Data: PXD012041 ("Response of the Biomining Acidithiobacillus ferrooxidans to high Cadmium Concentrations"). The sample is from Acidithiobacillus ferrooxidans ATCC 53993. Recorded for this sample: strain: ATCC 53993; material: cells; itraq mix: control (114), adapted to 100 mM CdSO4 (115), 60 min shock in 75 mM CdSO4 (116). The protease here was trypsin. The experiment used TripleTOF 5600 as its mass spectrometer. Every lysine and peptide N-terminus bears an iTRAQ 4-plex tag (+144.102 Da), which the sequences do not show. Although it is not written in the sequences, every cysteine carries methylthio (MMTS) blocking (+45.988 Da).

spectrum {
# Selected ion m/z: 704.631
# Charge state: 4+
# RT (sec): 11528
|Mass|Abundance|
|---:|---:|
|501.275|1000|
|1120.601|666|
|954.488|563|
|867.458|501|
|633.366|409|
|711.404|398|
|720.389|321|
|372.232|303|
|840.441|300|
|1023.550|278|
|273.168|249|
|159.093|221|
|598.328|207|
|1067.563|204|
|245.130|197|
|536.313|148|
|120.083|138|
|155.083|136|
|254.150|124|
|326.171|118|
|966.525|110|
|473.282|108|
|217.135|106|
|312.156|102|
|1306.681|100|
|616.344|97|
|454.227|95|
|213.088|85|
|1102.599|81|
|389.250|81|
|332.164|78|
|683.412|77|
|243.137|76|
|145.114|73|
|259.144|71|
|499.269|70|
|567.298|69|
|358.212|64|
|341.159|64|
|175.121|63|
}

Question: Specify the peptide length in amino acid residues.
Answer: Residues: 23.

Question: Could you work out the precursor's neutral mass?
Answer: 2814.495 Da, calculated as (m/z − 1.00728) × 4.

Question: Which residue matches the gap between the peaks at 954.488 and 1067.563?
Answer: With a residue mass of 113.084, leucine or isoleucine (L/I) matches the gap of 113.075.

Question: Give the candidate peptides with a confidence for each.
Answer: QVEPLENLIETVWPGVFSPFITR (high, 99%)

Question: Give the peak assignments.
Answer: 175.121 y1, 389.250 y3, 536.313 y4, 633.366 y5, 720.389 y6, 867.458 y7, 966.525 y8, 1023.550 y9, 1120.601 y10, 1306.681 y11, 273.168 b1, 372.232 b2, 501.275 b3, 598.328 b4, 711.404 b5, 840.441 b6, 954.488 b7, 1067.563 b8, 616.344 y5-NH3, 1102.599 y10-H2O, 473.282 a3, 683.412 a5, 341.159 WPG internal, 454.227 PLEN internal, 120.083 imm. F, 159.093 imm. W

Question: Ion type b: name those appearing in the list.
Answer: b1, b2, b3, b4, b5, b6, b7 and b8.

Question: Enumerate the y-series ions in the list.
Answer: y1, y3, y4, y5, y6, y7, y8, y9, y10 and y11.

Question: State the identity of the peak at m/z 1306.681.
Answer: The identity of the m/z 1306.681 peak is y11: the last 11 residues (WPGVFSPFITR), charge 1+.